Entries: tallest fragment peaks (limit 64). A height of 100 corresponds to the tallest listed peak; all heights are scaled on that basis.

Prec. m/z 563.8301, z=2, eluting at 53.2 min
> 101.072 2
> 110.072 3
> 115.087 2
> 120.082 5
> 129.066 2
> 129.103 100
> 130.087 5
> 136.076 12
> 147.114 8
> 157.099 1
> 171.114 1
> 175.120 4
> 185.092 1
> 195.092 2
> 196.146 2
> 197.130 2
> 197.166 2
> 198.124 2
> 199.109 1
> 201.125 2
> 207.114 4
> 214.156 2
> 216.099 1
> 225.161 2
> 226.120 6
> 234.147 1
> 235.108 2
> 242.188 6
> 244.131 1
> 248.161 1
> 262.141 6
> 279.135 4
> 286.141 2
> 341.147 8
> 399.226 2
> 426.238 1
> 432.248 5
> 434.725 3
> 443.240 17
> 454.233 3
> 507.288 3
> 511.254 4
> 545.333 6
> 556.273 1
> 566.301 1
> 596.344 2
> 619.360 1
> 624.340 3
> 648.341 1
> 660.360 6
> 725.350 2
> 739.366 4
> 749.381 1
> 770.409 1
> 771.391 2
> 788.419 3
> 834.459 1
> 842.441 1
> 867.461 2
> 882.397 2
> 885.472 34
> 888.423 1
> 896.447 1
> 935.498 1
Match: LKPQDLGIDK
P(correct): 99%
Chemical formula: C50H87N13O16; Mass error: +5.6 ppm; Explained intensity: 73%; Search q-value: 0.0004; Source protein: Probable electron transfer flavoprotein subunit beta (CAALFM_CR09510CA, A0A1D8PTZ6); Residues: 219-228; Neutral mass: 1125.646 Da
Matched peaks:
y1+ 147.11
y2+ 262.14
y4+ 432.25
y5+ 545.33
y6+ 660.36
y7+ 788.42
y8+ 885.47
y8++ 443.24
y9++ 507.29
b2+ 242.19
y1-H2O+ 129.10
y1-NH3+ 130.09
y2-H2O+ 244.13
y7-H2O+ 770.41
y7-NH3+ 771.39
y8-H2O+ 867.46
y8-NH3++ 434.73
b2-NH3+ 225.16
internal DLG 286.14
internal PQD 341.15
internal DLGI 399.23
internal PQDL 454.23
internal PQDLG 511.25
internal PQDLGI 624.34
imm. Q 101.07

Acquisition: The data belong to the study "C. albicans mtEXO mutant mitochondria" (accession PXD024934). Sample source (organism): Candida albicans. Sample conditions: material: isolated mitochondria; extract: FASP trypsin digest. Peptides were produced with trypsin as the protease. Recorded with HCD fragmentation (instrument: LTQ Orbitrap Elite).